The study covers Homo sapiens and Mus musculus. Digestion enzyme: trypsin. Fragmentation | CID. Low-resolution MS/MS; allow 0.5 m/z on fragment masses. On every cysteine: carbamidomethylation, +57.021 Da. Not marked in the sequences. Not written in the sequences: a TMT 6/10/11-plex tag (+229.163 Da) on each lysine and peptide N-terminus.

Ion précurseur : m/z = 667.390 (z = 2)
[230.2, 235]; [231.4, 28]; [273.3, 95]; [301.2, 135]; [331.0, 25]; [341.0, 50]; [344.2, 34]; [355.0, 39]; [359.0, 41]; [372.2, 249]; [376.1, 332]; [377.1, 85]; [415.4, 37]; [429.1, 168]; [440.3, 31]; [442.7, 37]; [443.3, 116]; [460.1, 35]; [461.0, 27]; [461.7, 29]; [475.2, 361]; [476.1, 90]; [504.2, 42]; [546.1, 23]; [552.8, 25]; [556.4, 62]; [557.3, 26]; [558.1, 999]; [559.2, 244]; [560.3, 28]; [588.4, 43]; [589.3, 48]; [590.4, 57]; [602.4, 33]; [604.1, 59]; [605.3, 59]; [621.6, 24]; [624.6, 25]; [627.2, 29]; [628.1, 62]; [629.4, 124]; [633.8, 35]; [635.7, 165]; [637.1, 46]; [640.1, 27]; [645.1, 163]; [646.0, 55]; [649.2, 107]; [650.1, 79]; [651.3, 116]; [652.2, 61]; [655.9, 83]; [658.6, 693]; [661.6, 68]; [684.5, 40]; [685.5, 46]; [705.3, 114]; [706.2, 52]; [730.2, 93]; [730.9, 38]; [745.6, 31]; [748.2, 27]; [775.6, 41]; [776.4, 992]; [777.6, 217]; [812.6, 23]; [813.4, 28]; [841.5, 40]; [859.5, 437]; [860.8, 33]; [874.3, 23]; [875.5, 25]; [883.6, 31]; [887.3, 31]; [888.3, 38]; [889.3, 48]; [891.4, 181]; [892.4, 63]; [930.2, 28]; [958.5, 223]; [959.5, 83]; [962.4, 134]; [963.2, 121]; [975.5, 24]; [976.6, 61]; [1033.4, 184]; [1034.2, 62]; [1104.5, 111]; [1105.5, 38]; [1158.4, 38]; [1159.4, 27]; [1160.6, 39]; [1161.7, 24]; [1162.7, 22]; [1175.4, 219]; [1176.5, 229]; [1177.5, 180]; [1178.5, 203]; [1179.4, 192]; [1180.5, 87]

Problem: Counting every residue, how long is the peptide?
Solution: It contains 9 residues.

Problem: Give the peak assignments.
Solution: [(273.3, "a1"), (301.2, "b1"), (372.2, "b2"), (376.1, "y1"), (377.1, "y1 13C"), (443.3, "b3"), (475.2, "y2"), (476.1, "y2 13C"), (558.1, "b4"), (559.2, "b4 13C"), (629.4, "b5"), (658.6, "parent-H2O^2+"), (705.3, "y4"), (706.2, "y4 13C"), (730.2, "b6"), (776.4, "y5"), (777.6, "y5 13C"), (859.5, "b7"), (874.3, "y6-NH3"), (891.4, "y6"), (892.4, "y6 13C"), (958.5, "b8"), (959.5, "b8 13C"), (962.4, "y7"), (1033.4, "y8"), (1034.2, "y8 13C")]

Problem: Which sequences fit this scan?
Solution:
1. AAADATEVK, probability 0.99

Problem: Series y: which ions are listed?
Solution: y1, y2, y4, y5, y6, y7 and y8.

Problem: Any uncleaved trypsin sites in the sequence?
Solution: Missed sites: 0.